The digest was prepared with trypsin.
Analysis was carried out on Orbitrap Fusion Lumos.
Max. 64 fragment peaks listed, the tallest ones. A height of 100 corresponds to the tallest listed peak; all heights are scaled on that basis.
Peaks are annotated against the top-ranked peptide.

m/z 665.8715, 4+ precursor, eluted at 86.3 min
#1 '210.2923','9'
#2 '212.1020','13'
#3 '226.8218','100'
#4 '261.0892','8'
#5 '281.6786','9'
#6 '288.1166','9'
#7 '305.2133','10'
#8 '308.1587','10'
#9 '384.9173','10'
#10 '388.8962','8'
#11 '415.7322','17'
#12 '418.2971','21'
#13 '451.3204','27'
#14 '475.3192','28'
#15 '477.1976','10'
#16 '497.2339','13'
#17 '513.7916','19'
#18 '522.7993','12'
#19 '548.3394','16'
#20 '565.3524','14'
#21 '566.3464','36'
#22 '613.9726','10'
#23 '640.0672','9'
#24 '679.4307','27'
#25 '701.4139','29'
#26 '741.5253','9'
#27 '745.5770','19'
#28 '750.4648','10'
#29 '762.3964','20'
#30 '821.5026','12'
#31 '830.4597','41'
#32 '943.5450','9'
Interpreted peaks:
y1	451.3204
y2	566.3464
y3	679.4307
y4	750.4648
y5	821.5026
b1	418.2971
b2	475.3192
b4	701.4139
b5	830.4597
b6	943.5450
y2-H2O	548.3394
internal PN	212.1020
internal TAD	288.1166
internal PNVGE	497.2339
cleaved tag	305.2133
Likeliest peptide: (+304.21)-LGPEEITADIPNVGEAALS(+27.99)K(+304.21) (90%)
Mods: a TMTpro tag on the N-terminus, formylation on S19 and a TMTpro tag on K20
Cleavages seen: 10 of 19
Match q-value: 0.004
Observed mass: 2659.457 Da
Order not shown by the fragments: P3-E4, T7-E15